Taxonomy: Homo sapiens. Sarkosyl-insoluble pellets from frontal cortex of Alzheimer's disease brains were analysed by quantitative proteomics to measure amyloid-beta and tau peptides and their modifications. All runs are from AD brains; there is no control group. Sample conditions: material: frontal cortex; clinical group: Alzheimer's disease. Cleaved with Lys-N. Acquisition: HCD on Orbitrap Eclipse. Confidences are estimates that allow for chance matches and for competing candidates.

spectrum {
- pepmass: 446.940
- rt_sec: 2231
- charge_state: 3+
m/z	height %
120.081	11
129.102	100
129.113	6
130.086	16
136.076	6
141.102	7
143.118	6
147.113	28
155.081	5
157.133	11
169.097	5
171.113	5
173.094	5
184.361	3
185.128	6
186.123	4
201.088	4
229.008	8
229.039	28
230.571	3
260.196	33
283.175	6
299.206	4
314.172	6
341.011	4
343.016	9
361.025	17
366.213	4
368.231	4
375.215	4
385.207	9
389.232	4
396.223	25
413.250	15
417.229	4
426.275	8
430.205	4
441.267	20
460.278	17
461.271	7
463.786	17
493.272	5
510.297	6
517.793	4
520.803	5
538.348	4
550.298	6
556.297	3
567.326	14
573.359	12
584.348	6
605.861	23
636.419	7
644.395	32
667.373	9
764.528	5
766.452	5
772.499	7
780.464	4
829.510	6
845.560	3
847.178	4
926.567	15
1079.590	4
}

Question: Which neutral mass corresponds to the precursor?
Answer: In daltons, 1337.798, from (m/z − 1.00728) × 3.

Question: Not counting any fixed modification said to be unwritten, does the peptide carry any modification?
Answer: No modification to report.

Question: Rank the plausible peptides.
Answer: KGLNPGKAIAEIK (confidence 99%)

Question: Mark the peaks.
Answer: 129.102 [y1-H2O]; 130.086 [y1-NH3]; 141.102 [b3-H2O 2+]; 143.118 [int. GL-CO]; 147.113 [y1]; 155.081 [int. PG]; 157.133 [int. AI-CO]; 169.097 [b2-NH3]; 171.113 [int. GL]; 185.128 [int. AI]; 186.123 [b2]; 201.088 [int. AE]; 260.196 [y2]; 283.175 [int. PGK]; 299.206 [b3]; 314.172 [int. IAE]; 375.215 [b8-NH3 2+]; 385.207 [int. AIAE]; 389.232 [y3]; 396.223 [b4-NH3]; 413.250 [b4]; 441.267 [precursor-NH3 3+]; 460.278 [y4]; 463.786 [y9 2+]; 493.272 [b5-NH3]; 510.297 [b5]; 520.803 [y10 2+]; 550.298 [b6-NH3]; 567.326 [b6]; 573.359 [y5]; 605.861 [y12 2+]; 644.395 [y6]; 766.452 [b8]; 772.499 [y7]; 829.510 [y8]; 926.567 [y9]